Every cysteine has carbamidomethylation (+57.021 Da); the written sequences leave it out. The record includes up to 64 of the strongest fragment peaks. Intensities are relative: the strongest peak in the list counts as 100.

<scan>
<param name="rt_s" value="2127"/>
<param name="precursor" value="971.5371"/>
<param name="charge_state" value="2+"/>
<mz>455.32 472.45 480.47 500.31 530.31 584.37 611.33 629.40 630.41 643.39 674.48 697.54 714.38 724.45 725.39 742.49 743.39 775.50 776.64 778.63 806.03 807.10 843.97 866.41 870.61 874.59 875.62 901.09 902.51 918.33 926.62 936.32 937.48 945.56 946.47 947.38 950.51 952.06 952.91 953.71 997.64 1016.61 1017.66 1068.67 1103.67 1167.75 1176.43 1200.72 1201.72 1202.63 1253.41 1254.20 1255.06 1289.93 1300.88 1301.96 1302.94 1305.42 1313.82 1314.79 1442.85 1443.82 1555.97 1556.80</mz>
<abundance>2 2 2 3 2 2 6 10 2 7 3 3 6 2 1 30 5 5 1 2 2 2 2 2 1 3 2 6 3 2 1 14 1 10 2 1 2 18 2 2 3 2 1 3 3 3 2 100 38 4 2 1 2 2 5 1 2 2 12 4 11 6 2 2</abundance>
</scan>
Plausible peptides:
1) VGVMIEIPSAAVTSDIIAR [0.99]
Explained intensity: 71%
Bonds covered: 10 of 18
Residues whose order the peaks leave open: V1-M4, S14-R19
Matched peaks: 455.32: y4-NH3; 500.31: b5; 611.33: b6-H2O; 629.40: b6; 630.41: b6 isotope; 674.48: y6; 724.45: b7-H2O; 742.49: b7; 743.39: b7 isotope; 775.50: y7; 776.64: y7 isotope; 874.59: y8; 875.62: y8 isotope; 945.56: y9; 946.47: y9 isotope; 997.64: b10; 1016.61: y10; 1017.66: y10 isotope; 1068.67: b11; 1103.67: y11; 1167.75: b12; 1200.72: y12; 1201.72: y12 isotope; 1313.82: y13; 1314.79: y13 isotope; 1442.85: y14; 1443.82: y14 isotope; 1555.97: y15; 1556.80: y15 isotope

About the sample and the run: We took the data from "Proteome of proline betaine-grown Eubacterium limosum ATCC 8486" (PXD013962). The sample is from Eubacterium limosum. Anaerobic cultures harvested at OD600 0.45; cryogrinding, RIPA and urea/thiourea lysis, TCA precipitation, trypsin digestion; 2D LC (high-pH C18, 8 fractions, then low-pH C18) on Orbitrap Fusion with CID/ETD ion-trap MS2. Sample details: strain: ATCC 8486; material: cells; medium: defined medium with 50 mM proline betaine; treatment: growth substrate proline betaine. Enzyme used for proteolysis: trypsin. Source instrument: Orbitrap Fusion. MS2 resolution: low (0.5 m/z tolerance).